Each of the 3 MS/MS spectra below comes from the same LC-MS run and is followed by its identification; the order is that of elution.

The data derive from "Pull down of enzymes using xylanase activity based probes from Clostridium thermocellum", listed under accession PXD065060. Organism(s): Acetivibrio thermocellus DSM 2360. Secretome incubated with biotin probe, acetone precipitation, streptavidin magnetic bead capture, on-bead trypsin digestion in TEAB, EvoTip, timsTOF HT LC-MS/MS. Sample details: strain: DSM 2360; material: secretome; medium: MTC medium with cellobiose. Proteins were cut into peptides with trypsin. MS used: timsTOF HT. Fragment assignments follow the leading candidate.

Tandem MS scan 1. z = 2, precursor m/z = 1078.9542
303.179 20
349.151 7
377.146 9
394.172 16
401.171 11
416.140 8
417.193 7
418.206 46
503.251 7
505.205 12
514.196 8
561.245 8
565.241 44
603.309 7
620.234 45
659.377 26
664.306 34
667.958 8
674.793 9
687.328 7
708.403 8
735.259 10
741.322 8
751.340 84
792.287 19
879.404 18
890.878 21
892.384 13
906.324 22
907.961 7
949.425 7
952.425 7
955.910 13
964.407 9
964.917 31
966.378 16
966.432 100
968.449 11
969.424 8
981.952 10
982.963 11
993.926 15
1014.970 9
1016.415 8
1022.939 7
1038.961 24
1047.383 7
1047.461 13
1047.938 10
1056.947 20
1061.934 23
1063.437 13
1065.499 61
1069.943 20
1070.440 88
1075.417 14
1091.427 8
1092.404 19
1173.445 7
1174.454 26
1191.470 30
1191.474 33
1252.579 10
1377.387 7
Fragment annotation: y2 (303.179) | y3 (418.206) | y4 (565.241) | y5 (664.306) | y6 (751.340) | y7 (879.404) | y8 (966.432) | y9 (1065.499) | y15^2 (890.878) | y16^2 (964.407) | b3 (377.146) | b4 (505.205) | b5 (620.234) | b6 (735.259) | b7 (792.287) | b8 (906.324) | b9 (1092.404) | b10 (1191.470) | y11-17^2 (674.793) | y16-17^2 (955.910) | b10-18 (1173.445) | b10-17 (1174.454) | a3 (349.151) | precursor-18^2 (1069.943) | precursor-17^2 (1070.440) | QDN[Deamidated]G internal (416.140)
What it could be:
  DNFQDN[Deamidated]GNWVSQSVM[Oxidation]DQR [98%]
Calculated monoisotopic mass: 2155.8865 Da | Precursor mass error: +3.4 ppm | Bond coverage: 15 of 17

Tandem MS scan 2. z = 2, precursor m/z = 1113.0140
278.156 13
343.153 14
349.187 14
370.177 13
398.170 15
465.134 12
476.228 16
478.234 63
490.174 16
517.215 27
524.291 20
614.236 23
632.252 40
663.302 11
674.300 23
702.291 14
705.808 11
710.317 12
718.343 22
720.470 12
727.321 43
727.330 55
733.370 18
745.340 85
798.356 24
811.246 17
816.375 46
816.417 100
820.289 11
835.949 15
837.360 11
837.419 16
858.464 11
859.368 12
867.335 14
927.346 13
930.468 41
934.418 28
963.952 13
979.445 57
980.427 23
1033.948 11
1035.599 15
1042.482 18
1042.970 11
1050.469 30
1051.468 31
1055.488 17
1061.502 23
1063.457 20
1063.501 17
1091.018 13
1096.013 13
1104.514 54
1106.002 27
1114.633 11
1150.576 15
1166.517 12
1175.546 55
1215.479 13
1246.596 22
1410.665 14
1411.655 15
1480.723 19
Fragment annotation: y2 (278.156) | y3 (349.187) | y4 (478.234) | y7 (816.417) | y8 (930.468) | y9 (1061.502) | y10 (1175.546) | y11 (1246.596) | b6 (517.215) | b7 (632.252) | b8 (745.340) | b9 (816.375) | b10 (979.445) | b11 (1050.469) | b5-18 (370.177) | b7-18 (614.236) | b8-18 (727.330) | b9-18 (798.356) | precursor-17^2 (1104.514) | b11 isotope (1051.468)
What it could be:
  AATGSEDIAYANMNPQIEAMK [99%]
Calculated monoisotopic mass: 2224.0140 Da | Precursor mass error: -0.3 ppm | Bond coverage: 12 of 20

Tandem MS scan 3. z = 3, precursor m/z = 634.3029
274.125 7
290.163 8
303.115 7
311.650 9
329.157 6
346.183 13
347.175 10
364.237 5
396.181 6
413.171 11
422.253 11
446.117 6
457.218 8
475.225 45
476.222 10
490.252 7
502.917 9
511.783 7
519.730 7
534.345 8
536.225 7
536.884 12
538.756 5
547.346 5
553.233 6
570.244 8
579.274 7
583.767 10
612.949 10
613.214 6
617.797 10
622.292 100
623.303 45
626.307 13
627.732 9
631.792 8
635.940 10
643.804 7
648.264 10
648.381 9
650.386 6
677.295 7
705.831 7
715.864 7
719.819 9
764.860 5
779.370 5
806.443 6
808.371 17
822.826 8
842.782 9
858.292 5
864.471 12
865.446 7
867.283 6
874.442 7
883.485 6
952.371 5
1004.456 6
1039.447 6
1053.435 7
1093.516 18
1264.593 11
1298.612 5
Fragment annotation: y4 (346.183) | y5 (475.225) | y6 (622.292) | y6^2 (311.650) | y7 (808.371) | b3 (364.237) | b5 (534.345) | b7 (648.381) | b11 (1093.516) | y4-17 (329.157) | y5-18 (457.218) | y7-17^2 (396.181) | b11-17^2 (538.756) | b12-17^2 (631.792)
What it could be:
  LLHGIGGSENDWFEGGGR [90%]
Calculated monoisotopic mass: 1899.8864 Da | Precursor mass error: +0.3 ppm | Bond coverage: 7 of 17